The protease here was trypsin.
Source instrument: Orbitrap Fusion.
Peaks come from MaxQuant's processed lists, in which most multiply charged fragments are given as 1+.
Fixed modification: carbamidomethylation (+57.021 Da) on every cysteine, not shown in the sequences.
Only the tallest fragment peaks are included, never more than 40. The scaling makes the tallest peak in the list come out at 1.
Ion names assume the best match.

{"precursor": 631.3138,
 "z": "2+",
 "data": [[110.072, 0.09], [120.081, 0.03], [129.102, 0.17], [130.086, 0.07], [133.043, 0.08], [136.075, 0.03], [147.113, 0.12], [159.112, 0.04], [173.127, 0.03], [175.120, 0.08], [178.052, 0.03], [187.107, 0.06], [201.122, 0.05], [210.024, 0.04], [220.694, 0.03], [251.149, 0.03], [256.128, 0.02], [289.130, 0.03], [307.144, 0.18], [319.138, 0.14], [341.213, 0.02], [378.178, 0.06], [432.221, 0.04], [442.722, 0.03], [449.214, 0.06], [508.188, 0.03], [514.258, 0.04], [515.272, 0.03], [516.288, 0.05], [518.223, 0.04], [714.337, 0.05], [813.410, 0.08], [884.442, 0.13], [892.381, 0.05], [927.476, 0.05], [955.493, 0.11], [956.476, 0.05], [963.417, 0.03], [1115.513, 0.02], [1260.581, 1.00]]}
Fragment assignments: 147.113 y1 +K | 307.144 y2 +C | 378.178 y3 +A | 449.214 y4 +A | 514.258 b4 | 714.337 b6 +EA | 813.410 b7 +V | 884.442 b8 +A | 442.722 b8++ | 955.493 b9 +A | 1115.513 b10 +C | 129.102 y1-H2O | 130.086 y1-NH3 | 289.130 y2-H2O | 133.043 imm C(cam)
Call: ERLDEAVAACK
ID confidence: 0.99
Modifications: only the fixed ones; Formula: C51H88N16O19S; Precursor mass error: -0.1 ppm; Precursor neutral mass: 1260.613 Da; Residues the ladder does not order: E1-D4, E5-A6